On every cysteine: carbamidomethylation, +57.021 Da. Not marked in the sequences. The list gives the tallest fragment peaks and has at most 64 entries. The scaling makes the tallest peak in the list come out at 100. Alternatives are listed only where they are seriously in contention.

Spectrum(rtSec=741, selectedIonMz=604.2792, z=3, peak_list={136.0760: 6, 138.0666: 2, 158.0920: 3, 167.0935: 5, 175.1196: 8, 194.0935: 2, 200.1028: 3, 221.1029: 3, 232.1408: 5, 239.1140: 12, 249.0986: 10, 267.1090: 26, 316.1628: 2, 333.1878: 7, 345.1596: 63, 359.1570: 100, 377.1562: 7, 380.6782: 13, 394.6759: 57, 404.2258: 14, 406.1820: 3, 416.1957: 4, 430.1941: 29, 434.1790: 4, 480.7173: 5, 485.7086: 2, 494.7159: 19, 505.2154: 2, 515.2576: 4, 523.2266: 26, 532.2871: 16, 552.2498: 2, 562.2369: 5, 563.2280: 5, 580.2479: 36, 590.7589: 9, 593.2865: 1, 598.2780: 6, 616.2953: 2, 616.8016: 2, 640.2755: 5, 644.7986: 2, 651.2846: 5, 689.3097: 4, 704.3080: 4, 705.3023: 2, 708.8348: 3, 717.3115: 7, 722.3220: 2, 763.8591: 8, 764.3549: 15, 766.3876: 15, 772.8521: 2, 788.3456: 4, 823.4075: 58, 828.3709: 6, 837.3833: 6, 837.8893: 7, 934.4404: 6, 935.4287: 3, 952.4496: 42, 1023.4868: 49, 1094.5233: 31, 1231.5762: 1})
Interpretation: HEQGAGHAAEGYAQATGR - near certain, 99%
PTMs: none
Elemental formula: C74H111N27O27
Theoretical neutral mass: 1809.8143 Da
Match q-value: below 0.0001
Organism: Frankia alni
Neutral mass: 1809.816 Da
Fragment ions:
- 359.16: b7^2+
- 823.41: y8
- 394.68: b8^2+
- 1023.49: y10
- 952.45: y9
- 580.25: b6
- 1094.52: y11
- 430.19: b9^2+
- 523.23: b5
- 267.11: b2
- 494.72: b10^2+
- 532.29: y5
- 766.39: y7
- 764.35: y16-NH3^2+
- 404.23: y4
- 239.11: a2
- 249.10: b2-H2O
- 763.86: y16-H2O^2+
- 175.12: y1
- 717.31: b7
- 837.89: y17^2+ M+1
- 377.16: b3-H2O
- 333.19: y3
- 837.38: y17^2+
- 136.08: imm. Y
- 934.44: y9-H2O
- 598.28: p-H2O^3+
- 562.24: b6-H2O
- 232.14: y2
- 640.28: b13^2+
- 515.26: y5-NH3
- 788.35: b8
- 704.31: b14^2+
- 689.31: a7
- 434.18: b4-H2O
- 935.43: y9-NH3
- 200.10: internal AQ
- 708.83: y15^2+
- 158.09: y1-NH3
- 616.80: y12^2+ M+1
- 316.16: y3-NH3
- 552.25: a6
- 616.30: y12^2+
- 505.22: b5-H2O
- 485.71: b10-H2O^2+
- 1231.58: y12

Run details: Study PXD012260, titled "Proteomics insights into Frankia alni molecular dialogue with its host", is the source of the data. Species sampled: Frankia alni ACN14a. Proteolysis: trypsin. Instrument of acquisition: Q Exactive.